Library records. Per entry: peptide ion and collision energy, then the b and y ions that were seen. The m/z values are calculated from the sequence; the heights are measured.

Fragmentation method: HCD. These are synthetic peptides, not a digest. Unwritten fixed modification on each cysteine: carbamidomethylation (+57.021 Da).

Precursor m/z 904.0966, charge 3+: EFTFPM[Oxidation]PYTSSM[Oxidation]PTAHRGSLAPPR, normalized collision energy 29
175.119 7 y1
277.118 15 b2
369.224 4 y3
378.166 24 b3
525.234 5 b4
630.352 6 y12²⁺
703.870 5 y13²⁺
747.386 5 y14²⁺
790.902 14 y15²⁺
841.426 17 y16²⁺
922.957 6 y17²⁺
971.484 100 y18²⁺
1045.001 5 y19²⁺
1093.528 48 y20²⁺
1167.062 4 y21²⁺

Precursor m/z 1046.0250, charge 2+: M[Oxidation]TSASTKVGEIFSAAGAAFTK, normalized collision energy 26
248.160 11 y2
249.090 8 b2
395.229 25 y3
466.266 23 y4
494.192 8 b5
594.325 29 y6
665.362 22 y7
723.334 12 b7
736.399 8 y8
777.877 10 b16²⁺
813.396 8 b17²⁺
822.403 54 b8
823.431 25 y9
842.949 7 y17²⁺
848.914 9 b18²⁺
878.467 7 y18²⁺
921.983 21 y19²⁺
922.448 8 b19²⁺
970.499 30 y10
1008.467 8 b10
1083.583 27 y11
1121.551 23 b11
1269.647 100 y13
1368.716 56 y14
1496.811 23 y15
1597.858 9 y16
1684.891 10 y17

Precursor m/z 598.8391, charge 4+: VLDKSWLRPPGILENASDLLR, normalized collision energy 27
175.119 13 y1
213.160 9 b2
288.203 11 y2
302.177 6 y5²⁺
401.287 20 y3
516.314 45 y4
543.314 10 b5
597.337 7 b16³⁺
603.346 74 y5
625.356 31 b11²⁺
649.359 10 y12²⁺
674.383 24 y6
681.898 100 b12²⁺
729.393 7 b6
738.440 44 b13²⁺
788.426 28 y7
802.962 30 b14²⁺
859.983 31 b15²⁺
917.469 11 y8
998.578 6 b8

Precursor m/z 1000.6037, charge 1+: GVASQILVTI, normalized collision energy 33
157.097 20 b2
228.134 40 b3
233.150 18 y2
315.166 32 b4
443.225 56 b5
556.309 100 b6
669.393 56 b7
768.461 11 b8

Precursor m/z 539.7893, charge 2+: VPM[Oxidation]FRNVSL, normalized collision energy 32
132.102 9 y1
197.128 5 b2
219.134 19 y2
318.202 1 y3
381.192 23 b6²⁺
430.726 4 b7²⁺
441.729 1 y7²⁺
474.242 3 b8²⁺
490.255 100 y8²⁺
491.232 1 b4
588.346 5 y5
647.333 1 b5
735.415 25 y6
761.376 14 b6
860.445 4 b7
882.450 27 y7
947.477 2 b8
979.503 17 y8

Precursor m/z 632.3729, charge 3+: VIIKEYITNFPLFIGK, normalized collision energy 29
147.113 24 y1
159.113 6 y3²⁺
204.134 23 y2
213.160 35 b2
317.218 11 y3
337.715 23 y6²⁺
464.287 13 y4
575.337 7 y10²⁺
577.371 11 y5
611.348 16 b10²⁺
674.424 100 y6
721.390 10 y12²⁺
746.445 30 b6
785.437 19 y13²⁺
821.492 31 y7
841.979 24 y14²⁺
859.529 19 b7
935.535 13 y8
1036.583 10 y9
1074.619 12 b9

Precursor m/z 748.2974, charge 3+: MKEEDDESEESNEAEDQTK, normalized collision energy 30
147.113 16 y1
248.160 17 y2
376.219 18 y3
491.246 36 y4
620.289 50 y5
633.255 20 b5
691.326 100 y6
776.783 11 b13²⁺
820.368 38 y7
877.324 26 b7
934.411 35 y8
964.356 16 b8
1021.443 54 y9
1093.399 18 b9
1150.486 12 y10

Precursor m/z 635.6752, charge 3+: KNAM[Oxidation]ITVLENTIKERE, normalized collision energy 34
148.060 71 y1
281.153 5 y4²⁺
304.162 26 y2
314.182 6 b3
337.695 9 y5²⁺
338.178 21 b6²⁺
388.219 12 y6²⁺
433.204 38 y3
445.241 18 y7²⁺
461.218 12 b4
509.762 16 y8²⁺
561.299 100 y4
566.304 21 y9²⁺
574.302 18 b5
615.838 6 y10²⁺
666.362 21 y11²⁺
674.383 55 y5
675.349 23 b6
722.904 12 y12²⁺
774.418 51 b7
775.431 48 y6
796.422 8 y13²⁺
887.502 16 b8
888.962 15 y15²⁺
889.474 78 y7
1016.544 7 b9
1018.516 52 y8
1131.600 44 y9
1230.669 15 y10
1331.717 15 y11

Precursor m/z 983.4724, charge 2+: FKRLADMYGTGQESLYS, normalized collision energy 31
269.113 63 y2
432.272 14 b3
545.356 13 b4
592.300 20 b10²⁺
616.393 17 b5
620.811 9 b11²⁺
684.840 41 b12²⁺
731.420 100 b6
749.361 57 b13²⁺
792.877 63 b14²⁺
849.419 42 b15²⁺
862.460 37 b7
930.951 27 b16²⁺
1025.524 69 b8
1082.545 30 b9
1183.593 34 b10
1240.614 28 b11
1368.673 27 b12
1497.715 12 b13
1584.748 11 b14
1697.832 11 b15

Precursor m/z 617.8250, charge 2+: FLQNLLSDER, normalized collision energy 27
175.119 8 y1
261.160 37 b2
304.162 45 y2
366.698 1 y6²⁺
389.218 21 b3
419.188 13 y3
487.749 24 y8²⁺
503.261 10 b4
506.221 68 y4
544.291 9 y9²⁺
616.345 18 b5
619.305 100 y5
729.429 4 b6
732.389 31 y6
816.461 1 b7
846.432 82 y7
931.488 1 b8
974.490 79 y8
1087.574 7 y9

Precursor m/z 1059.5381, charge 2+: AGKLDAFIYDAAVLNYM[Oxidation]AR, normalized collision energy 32
175.119 46 y1
246.156 14 y2
257.161 43 b3
370.245 75 b4
485.272 76 b5
556.309 61 b6
670.298 15 y5
703.377 68 b7
783.382 26 y6
816.461 58 b8
882.450 27 y7
953.487 22 y8
1024.524 56 y9
1094.552 20 b10
1139.551 48 y10
1165.589 16 b11
1302.615 100 y11
1415.699 57 y12
1562.767 44 y13
1633.804 16 y14